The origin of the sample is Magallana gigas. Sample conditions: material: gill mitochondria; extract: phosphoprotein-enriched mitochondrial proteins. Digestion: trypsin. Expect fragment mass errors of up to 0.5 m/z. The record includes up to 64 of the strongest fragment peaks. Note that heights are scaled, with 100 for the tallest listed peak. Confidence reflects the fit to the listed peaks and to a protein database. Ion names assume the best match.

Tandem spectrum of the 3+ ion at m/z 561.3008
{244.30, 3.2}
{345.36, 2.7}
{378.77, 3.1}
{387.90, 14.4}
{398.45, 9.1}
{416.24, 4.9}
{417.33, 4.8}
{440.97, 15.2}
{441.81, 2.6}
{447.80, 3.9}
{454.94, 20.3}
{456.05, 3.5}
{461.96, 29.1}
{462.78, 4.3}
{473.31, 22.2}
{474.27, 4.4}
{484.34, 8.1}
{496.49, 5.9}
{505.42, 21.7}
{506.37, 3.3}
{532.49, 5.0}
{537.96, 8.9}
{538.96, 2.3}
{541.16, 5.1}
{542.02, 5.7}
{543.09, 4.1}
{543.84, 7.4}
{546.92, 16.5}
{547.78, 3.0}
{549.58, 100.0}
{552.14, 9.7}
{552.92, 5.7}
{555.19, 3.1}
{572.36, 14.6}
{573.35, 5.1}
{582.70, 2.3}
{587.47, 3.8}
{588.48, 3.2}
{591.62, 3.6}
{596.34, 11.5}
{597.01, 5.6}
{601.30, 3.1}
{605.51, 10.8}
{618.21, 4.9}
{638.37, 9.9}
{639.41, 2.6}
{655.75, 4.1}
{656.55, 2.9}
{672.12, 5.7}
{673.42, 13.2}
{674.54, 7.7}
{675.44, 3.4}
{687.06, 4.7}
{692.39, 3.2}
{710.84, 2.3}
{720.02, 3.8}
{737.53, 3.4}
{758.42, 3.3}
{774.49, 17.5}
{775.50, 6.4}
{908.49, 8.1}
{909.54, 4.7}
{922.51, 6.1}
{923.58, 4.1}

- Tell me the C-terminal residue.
  K, that is, lysine.

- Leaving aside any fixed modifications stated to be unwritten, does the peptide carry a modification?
  No, there is none to report.

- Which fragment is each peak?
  {"244.30": "y2+ +PK", "473.31": "y4+ +TQ", "572.36": "y5+ +V", "673.42": "y6+ +T", "774.49": "y7+ +T", "387.90": "y7++", "601.30": "b4+", "398.45": "b6++ +PP", "908.49": "b7+ +I", "454.94": "b7++", "505.42": "b8++ +T", "605.51": "b10++ +TV", "720.02": "b12++ +TQ", "546.92": "b9-H2O++", "596.34": "b10-H2O++", "474.27": "y4+ isotope", "775.50": "y7+ isotope", "909.54": "b7+ isotope"}

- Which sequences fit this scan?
  WEREPPITTVTQPK
Confidence: secure, 99%
Other candidates: none found